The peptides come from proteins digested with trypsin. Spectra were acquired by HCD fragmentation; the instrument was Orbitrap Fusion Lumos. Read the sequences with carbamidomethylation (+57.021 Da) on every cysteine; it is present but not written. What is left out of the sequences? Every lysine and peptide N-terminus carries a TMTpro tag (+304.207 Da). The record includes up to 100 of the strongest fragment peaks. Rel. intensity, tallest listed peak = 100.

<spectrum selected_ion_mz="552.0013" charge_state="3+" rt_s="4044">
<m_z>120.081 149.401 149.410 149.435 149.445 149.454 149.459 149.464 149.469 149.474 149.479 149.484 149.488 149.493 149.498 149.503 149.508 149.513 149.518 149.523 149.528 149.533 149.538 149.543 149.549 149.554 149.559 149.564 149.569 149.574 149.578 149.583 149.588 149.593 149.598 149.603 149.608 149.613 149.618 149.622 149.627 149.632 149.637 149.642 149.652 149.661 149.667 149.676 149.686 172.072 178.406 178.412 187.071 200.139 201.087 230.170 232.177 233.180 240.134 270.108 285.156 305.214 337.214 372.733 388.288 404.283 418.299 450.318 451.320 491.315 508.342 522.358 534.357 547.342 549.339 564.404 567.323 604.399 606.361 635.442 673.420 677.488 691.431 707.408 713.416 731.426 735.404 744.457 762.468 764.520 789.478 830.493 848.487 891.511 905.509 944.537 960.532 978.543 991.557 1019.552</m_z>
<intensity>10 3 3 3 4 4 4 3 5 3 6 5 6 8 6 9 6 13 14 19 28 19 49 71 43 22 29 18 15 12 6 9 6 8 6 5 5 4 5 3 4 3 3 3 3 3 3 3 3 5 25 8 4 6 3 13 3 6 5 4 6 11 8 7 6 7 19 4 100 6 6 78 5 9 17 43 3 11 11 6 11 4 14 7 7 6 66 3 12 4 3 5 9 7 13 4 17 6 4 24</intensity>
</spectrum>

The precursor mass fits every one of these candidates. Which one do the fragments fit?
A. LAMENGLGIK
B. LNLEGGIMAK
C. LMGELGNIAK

C.

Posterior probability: 99%
Annotated peaks: {"285.16": "int. LGN", "305.21": "tag ion", "418.30": "b1", "451.32": "y1", "522.36": "y2", "549.34": "b2", "606.36": "b3", "635.44": "y3", "707.41": "a4", "735.40": "b4", "789.48": "y5-NH3", "848.49": "b5", "905.51": "b6", "991.56": "a7", "1019.55": "b7"}